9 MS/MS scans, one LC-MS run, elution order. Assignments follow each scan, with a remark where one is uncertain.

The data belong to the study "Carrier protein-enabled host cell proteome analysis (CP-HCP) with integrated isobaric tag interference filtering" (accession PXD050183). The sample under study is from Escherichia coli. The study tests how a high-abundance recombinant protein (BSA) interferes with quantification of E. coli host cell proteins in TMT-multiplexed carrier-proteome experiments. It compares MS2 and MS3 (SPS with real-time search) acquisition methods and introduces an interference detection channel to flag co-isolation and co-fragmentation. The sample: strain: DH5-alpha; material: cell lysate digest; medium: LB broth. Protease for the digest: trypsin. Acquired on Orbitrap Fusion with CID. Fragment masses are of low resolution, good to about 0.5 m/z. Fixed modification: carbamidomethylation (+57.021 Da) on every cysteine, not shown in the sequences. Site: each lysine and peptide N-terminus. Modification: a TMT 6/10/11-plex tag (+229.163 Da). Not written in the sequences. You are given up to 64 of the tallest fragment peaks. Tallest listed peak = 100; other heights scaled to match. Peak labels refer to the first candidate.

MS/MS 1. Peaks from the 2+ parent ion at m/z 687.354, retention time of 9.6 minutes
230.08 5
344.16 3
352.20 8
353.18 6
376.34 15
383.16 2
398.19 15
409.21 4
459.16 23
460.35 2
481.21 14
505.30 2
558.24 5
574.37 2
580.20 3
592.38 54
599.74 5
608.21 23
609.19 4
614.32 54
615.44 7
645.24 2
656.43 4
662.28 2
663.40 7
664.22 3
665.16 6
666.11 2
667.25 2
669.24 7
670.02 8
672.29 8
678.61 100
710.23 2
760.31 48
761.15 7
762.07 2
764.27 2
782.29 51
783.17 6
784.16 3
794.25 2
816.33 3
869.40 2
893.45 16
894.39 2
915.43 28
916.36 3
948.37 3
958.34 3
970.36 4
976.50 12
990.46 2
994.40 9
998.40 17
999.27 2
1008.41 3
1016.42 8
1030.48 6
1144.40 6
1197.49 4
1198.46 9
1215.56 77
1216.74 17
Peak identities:
y1: 376.34
y2: 505.30
y3: 592.38
y5^2: 398.19
y6: 893.45
y7: 1030.48
b1: 344.16
b2: 481.21
b3: 580.20
b4: 667.25
b5: 782.29
b6: 869.40
b7: 998.40
y3-H2O: 574.37
b5-H2O: 764.27
p-H2O^2: 678.61
b5+i: 783.17
y6+i: 894.39
b7+i: 999.27
Best candidate: NDVSDSEK + a sodium ion in place of a proton (+21.982 Da) (site open) [fairly confident, 90%]
Organism: Escherichia coli

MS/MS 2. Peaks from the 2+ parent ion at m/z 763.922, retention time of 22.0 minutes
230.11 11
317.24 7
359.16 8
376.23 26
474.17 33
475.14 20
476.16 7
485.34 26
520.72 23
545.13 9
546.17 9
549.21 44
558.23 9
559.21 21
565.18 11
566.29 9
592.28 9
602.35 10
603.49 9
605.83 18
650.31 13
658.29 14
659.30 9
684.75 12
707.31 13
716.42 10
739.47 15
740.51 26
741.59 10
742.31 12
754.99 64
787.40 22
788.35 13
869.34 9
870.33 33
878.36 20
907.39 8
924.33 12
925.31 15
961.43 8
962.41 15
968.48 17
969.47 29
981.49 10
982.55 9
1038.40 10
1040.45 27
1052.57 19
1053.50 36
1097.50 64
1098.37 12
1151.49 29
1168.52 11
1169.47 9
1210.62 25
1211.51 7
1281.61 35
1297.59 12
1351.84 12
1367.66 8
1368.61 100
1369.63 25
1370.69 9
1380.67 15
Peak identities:
y1: 376.23
y3: 592.28
y4: 739.47
y6: 981.49
y7: 1052.57
b1: 359.16
b2: 474.17
b3: 545.13
b4: 658.29
b5: 787.40
b5+i: 788.35
Best candidate: EDALEFSEK as its M+1 isotope [leaning, 80%]

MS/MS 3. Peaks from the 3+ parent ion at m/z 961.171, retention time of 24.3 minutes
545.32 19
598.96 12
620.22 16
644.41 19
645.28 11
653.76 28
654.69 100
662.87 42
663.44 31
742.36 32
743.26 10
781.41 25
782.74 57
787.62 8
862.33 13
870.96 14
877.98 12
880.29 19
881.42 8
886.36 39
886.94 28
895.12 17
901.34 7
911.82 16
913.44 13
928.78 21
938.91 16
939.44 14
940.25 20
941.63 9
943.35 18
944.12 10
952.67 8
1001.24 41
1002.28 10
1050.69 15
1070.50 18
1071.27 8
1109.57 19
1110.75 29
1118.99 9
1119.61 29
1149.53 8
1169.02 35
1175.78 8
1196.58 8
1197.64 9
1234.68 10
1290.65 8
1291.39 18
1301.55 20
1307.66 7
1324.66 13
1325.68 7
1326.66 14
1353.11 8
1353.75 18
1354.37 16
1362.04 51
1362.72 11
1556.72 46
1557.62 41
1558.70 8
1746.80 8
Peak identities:
y7: 645.28
y8: 742.36
y10: 1196.58
y10^2: 598.96
y11: 1324.66
y11^2: 662.87
y15^2: 886.36
y18^2: 1001.24
y19^2: 1050.69
y21^2: 1169.02
y23^2: 1290.65
b3: 545.32
b4: 644.41
b5: 781.41
b9: 1109.57
b13: 1556.72
b16^2: 1070.50
b23^2: 1353.75
y11-NH3: 1307.66
a11: 1326.66
y20^2 or b17^2: 1118.99
y8+i: 743.26
y11+i: 1325.68
b13+i: 1557.62
Best candidate: ALMVHVGGDNMSDQPKPLGGGGER as its M+1 isotope [leaning, 65%] or ALMVHVGGDN[+0.9840]MSDQPKPLGGGGER [doubtful, 15%] or ALMVHVGGDNMSDQ[+0.9840]PKPLGGGGER [doubtful, 5%]
Organism: Escherichia coli

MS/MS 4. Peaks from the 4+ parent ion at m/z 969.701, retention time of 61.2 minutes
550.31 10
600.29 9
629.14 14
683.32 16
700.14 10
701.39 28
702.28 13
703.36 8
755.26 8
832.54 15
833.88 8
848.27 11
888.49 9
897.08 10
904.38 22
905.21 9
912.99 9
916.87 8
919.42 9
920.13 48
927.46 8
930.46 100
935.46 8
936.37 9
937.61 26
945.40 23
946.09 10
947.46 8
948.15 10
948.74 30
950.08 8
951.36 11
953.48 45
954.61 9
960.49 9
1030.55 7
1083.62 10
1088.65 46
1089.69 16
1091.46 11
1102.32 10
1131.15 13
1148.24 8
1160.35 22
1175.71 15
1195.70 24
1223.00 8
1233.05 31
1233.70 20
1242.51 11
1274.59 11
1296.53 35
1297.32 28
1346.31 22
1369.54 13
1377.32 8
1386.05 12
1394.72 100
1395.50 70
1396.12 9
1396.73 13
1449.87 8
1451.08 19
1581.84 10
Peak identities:
y5: 629.14
y14^2: 927.46
y17^2: 1091.46
y18^2: 1160.35
y19^2: 1195.70
y22^2: 1346.31
y23^2: 1394.72
y23^3: 930.46
b4: 600.29
b5: 701.39
b6: 832.54
b7: 960.49
b8: 1088.65
b20^2: 1233.05
b5-H2O: 683.32
y7 or b15^2: 904.38
y21^2 or b21^2: 1296.53
b5+i: 702.28
b8+i: 1089.69
Best candidate: LDAATMQQPVSDADIQSYYDQHQDQFTQPQR, carrying a sodium ion in place of a proton (+21.982 Da) at an undetermined site [doubtful, 20%] or LDAATMQQPVSDADLQSYYDQHQDQFTQPQR, carrying a sodium ion in place of a proton (+21.982 Da) at an undetermined site [doubtful, 20%]

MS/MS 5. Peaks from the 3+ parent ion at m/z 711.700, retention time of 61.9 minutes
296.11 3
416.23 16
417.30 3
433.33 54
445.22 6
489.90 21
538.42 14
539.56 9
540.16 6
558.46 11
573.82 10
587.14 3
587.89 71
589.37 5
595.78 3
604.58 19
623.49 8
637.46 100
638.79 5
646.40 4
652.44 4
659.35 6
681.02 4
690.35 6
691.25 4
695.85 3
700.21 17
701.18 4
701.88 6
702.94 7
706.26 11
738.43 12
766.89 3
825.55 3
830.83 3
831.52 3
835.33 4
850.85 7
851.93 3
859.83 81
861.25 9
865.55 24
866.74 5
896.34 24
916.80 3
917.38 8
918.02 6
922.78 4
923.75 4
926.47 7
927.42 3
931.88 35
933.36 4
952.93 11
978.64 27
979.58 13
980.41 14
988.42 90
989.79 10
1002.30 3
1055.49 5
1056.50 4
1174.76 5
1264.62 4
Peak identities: nothing assigned
Best candidate: no confident match

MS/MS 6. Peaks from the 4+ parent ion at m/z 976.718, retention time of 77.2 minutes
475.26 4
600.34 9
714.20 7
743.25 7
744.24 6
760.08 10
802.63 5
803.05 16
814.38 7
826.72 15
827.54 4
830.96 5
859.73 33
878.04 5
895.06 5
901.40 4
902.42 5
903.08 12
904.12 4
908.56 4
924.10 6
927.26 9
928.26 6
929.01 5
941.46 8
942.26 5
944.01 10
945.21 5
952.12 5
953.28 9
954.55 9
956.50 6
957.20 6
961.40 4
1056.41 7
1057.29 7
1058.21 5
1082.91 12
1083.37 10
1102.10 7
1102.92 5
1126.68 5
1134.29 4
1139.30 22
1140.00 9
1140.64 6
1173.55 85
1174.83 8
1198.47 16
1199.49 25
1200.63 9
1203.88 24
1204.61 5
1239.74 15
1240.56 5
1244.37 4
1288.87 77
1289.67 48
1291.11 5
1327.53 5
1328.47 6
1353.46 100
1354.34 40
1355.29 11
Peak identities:
y6: 743.25
y7: 814.38
y8: 901.40
y11: 1198.47
y12: 1327.53
b17^2: 1082.91
b18^2: 1139.30
b19^2: 1203.88
b20^2: 1239.74
b21^2: 1288.87
b22^2: 1353.46
Best candidate: TPEGQAPEEIIMDQ[+0.9840]HEEIEAVEPEASAEQVDPR [doubtful, 25%] or TPEGQ[+0.9840]APEEIIMDQHEEIEAVEPEASAEQVDPR [doubtful, 20%] or TPEGQAPEEIIMDQHEEIEAVEPEASAEQVDPR as its M+1 isotope [doubtful, 5%]

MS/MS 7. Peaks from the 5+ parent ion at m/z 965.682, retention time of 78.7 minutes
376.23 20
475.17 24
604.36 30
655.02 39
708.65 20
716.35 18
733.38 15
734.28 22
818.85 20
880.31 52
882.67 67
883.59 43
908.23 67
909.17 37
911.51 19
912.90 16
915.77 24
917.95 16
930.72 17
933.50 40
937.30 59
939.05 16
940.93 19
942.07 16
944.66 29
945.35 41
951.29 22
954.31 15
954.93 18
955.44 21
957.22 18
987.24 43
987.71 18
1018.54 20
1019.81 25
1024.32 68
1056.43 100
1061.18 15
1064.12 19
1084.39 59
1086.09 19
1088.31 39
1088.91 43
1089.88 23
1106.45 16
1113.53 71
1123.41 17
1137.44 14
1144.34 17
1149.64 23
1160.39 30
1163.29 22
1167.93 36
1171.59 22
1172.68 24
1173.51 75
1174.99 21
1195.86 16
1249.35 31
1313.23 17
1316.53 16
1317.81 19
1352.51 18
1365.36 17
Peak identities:
y1: 376.23
y2: 475.17
y3: 604.36
y4: 733.38
y5: 880.31
y9: 1316.53
b4: 716.35
b8: 1171.59
b9^2: 655.02
b13^2 or y20^3: 882.67
Best candidate: LMEIAQQQHAQQQTAGADASANNAKDDDVVDAEFEEVK and a sodium ion in place of a proton (+21.982 Da), position not fixed by the fragments [fairly confident, 90%]
Organism: Escherichia coli

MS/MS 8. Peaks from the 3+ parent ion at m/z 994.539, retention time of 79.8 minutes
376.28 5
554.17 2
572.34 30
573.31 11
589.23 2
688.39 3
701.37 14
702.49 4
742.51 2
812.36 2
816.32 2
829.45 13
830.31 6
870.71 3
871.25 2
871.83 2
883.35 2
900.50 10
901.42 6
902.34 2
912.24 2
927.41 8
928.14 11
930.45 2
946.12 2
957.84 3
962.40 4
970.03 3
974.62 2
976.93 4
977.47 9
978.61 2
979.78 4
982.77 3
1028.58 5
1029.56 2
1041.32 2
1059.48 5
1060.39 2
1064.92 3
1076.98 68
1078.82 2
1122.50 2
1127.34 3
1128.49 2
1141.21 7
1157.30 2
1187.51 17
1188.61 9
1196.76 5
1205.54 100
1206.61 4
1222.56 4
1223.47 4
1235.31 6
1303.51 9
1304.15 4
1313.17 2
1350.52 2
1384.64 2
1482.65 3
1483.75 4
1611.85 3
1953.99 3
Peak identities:
y1: 376.28
y3: 572.34
y4: 701.37
y5: 829.45
y6: 900.50
y7: 1028.58
b3: 589.23
b4: 688.39
b5: 816.32
b6: 930.45
b7: 1059.48
b10: 1384.64
b11: 1483.75
b11^2: 742.51
b14^2: 928.14
b15: 1953.99
b15^2: 977.47
b17^2: 1076.98
b18^2: 1141.21
b19^2: 1205.54
y5-NH3: 812.36
b21^2 or y21-H2O^2: 1303.51
y3+i: 573.31
y4+i: 702.49
y5+i: 830.31
y6+i: 901.42
y7+i: 1029.56
b7+i: 1060.39
Best candidate: ETEVQNEQ[+0.9840]PVVEEIVQAQEPVK [leaning, 80%]

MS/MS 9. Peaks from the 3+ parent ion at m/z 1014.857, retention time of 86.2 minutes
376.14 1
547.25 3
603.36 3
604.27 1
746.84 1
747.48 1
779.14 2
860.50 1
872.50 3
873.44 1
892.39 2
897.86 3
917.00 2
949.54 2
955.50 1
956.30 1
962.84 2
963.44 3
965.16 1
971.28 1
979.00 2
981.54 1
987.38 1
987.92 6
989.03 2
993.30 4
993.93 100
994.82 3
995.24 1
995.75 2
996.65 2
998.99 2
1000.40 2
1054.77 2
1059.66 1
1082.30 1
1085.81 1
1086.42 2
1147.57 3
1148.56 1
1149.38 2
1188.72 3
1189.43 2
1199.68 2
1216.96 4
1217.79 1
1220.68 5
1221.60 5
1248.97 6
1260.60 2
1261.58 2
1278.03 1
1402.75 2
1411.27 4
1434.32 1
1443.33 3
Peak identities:
y3: 603.36
y6: 872.50
y21^2: 1248.97
b3: 547.25
b9: 1147.57
b16^2: 962.84
b21^2: 1220.68
y3+i: 604.27
y6+i: 873.44
b9+i: 1148.56
Best candidate: TTDVTGTIELPEGVEMVM[+15.9949]PGDNIK and a sodium ion in place of a proton (+21.982 Da), position not fixed by the fragments [doubtful, 25%] or TTDVTGTIELPEGVEM[+15.9949]VMPGDNIK plus a sodium ion in place of a proton (+21.982 Da), site not determined [doubtful, 10%]